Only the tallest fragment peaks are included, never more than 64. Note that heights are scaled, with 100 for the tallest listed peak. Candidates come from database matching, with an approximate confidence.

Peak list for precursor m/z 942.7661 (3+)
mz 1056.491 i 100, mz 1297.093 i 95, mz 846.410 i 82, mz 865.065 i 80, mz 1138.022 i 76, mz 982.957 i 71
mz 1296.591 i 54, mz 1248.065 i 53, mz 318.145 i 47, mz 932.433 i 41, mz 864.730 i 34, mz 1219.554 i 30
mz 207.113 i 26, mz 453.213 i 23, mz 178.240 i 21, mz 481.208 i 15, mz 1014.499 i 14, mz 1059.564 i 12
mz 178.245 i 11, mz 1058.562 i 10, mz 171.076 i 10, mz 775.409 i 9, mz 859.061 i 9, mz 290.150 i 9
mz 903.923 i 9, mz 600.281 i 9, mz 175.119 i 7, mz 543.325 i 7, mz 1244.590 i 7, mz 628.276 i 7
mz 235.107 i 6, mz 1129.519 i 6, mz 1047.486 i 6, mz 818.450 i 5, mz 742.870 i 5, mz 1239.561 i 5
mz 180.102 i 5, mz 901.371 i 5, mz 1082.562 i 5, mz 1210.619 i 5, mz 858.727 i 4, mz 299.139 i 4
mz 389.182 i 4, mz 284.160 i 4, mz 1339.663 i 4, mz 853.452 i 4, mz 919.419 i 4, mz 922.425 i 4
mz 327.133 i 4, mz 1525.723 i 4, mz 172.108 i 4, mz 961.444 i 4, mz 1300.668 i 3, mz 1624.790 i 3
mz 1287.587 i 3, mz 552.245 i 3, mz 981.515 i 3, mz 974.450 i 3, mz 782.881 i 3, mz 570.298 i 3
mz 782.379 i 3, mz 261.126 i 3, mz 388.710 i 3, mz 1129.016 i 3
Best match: AYPGYYFTGDGAYRTEGGYYQITGR [0.99]
Mods: none
Chemical formula: C130H176N32O40
Precursor mass error: +1.5 ppm
Intensity explained: 81%
Bond coverage: 13 of 24
Organism: Homo sapiens
Peak assignments: 175.119 y1; 1014.499 y9; 1244.590 y11; 782.379 y13(2+); 846.410 y15(2+); 903.923 y16(2+); 932.433 y17(2+); 982.957 y18(2+); 1056.491 y19(2+); 1138.022 y20(2+); 1219.554 y21(2+); 1248.065 y22(2+); 1296.591 y23(2+); 864.730 y23(3+); 235.107 b2; 389.182 b4; 552.245 b5; 974.450 y18-17(2+); 1047.486 y19-18(2+); 1129.016 y20-18(2+); 1129.519 y20-17(2+); 1239.561 y22-17(2+); 1287.587 y23-18(2+); 207.113 a2; 299.139 internal YY-28; 318.145 internal YPG; 327.133 internal YY; 481.208 internal YPGY; 628.276 internal PGYYF; 782.881 y13(2+) isotope; 865.065 y23(3+) isotope; 1297.093 y23(2+) isotope

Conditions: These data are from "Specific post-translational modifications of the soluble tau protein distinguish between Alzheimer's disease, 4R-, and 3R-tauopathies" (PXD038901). Sample from Homo sapiens. Sample details: material: post mortem brain cortex. Digestion protease: trypsin. Mass spectrometer: Orbitrap Fusion Lumos. Fragmentation method: HCD.